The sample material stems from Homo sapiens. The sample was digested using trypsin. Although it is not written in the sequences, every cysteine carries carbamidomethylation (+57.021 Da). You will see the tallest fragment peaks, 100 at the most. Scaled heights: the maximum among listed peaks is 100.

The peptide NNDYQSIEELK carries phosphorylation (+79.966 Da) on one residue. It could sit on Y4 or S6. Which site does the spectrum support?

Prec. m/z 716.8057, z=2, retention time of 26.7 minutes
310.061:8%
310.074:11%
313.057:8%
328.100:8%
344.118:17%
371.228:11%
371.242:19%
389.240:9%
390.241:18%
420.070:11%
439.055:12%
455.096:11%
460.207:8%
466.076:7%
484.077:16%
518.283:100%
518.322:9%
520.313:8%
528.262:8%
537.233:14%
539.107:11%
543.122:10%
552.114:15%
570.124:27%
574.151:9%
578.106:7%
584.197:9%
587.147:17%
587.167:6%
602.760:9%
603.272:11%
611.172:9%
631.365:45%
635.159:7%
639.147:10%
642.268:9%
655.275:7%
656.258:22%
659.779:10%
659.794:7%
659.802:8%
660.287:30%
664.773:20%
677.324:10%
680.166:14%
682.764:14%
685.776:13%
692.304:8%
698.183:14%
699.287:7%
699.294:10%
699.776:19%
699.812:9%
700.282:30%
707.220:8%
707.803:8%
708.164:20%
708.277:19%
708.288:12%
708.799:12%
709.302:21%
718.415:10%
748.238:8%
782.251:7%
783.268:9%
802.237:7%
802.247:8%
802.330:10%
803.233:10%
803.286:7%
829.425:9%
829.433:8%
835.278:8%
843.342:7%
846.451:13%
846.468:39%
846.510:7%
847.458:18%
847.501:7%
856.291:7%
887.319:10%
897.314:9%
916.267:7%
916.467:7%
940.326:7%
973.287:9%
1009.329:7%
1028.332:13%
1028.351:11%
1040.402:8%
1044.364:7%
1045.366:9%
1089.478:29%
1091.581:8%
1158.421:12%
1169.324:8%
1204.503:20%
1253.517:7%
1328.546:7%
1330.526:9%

A modification at Y4 accounts for b4 at 587.147 and y7 at 846.451, whereas one at S6 does not. The answer is Y4, corresponding to NNDY(ph)QSIEELK.

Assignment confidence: high
Marked peaks: [(344.12, "b3"), (371.23, "y3-H2O"), (389.24, "y3"), (518.28, "y4"), (570.12, "b4-NH3"), (574.15, "int. DY(ph)QS"), (587.15, "b4"), (602.76, "y9++"), (631.37, "y5"), (659.78, "y10++"), (698.18, "b5-NH3"), (707.80, "prec-H2O++"), (708.29, "prec-NH3++"), (802.24, "b6"), (829.43, "y7-NH3"), (846.45, "y7"), (897.31, "b7-H2O"), (1044.36, "b8"), (1089.48, "y8"), (1204.50, "y9")]